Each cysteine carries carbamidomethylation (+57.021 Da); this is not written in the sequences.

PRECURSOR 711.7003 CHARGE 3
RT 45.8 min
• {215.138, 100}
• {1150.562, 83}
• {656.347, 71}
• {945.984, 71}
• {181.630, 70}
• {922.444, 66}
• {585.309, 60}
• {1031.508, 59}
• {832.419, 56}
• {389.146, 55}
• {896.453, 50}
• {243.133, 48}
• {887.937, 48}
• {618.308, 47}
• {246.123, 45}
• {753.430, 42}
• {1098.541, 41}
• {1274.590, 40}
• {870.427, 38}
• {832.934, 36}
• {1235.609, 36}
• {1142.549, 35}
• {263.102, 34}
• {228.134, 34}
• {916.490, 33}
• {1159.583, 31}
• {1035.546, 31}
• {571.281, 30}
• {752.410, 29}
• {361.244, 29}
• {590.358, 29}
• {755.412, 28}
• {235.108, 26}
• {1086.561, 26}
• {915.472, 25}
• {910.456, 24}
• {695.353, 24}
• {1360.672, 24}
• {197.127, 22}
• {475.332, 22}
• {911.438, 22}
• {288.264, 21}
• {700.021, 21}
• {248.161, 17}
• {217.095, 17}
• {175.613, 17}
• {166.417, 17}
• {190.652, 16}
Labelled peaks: a2 at 215.14; int. VQ at 228.13; b2 at 243.13; y5 at 585.31; y11^2 at 618.31; y6 at 656.35; y7 at 755.41; y15^2 at 832.42; y16-NH3^2 at 887.94; y16^2 at 896.45; y17^2 at 945.98; b9 at 1035.55; y10 at 1098.54; b10 at 1150.56; y11 at 1235.61; b12-H2O at 1360.67
Top hit: EIVQDVTLHDLDVANARPQ
Match confidence: 99%
Calculated mass: 2132.0862 Da; Bond coverage: 9 of 18; Species: Saccharomyces cerevisiae

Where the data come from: Sample species: Saccharomyces cerevisiae. Vacuole isolation from stationary-phase cells; digestion with the Preomics iST kit; label-free DDA on an Orbitrap Eclipse with FAIMS (-45/-65 V); Proteome Discoverer search against UniProt yeast, 1% FDR. Experimental condition: strain: BY4741; material: isolated vacuoles; genotype: wild type; time: stationary phase. Proteins were proteolysed with trypsin. Mass spectrometer Orbitrap Eclipse, fragmentation HCD.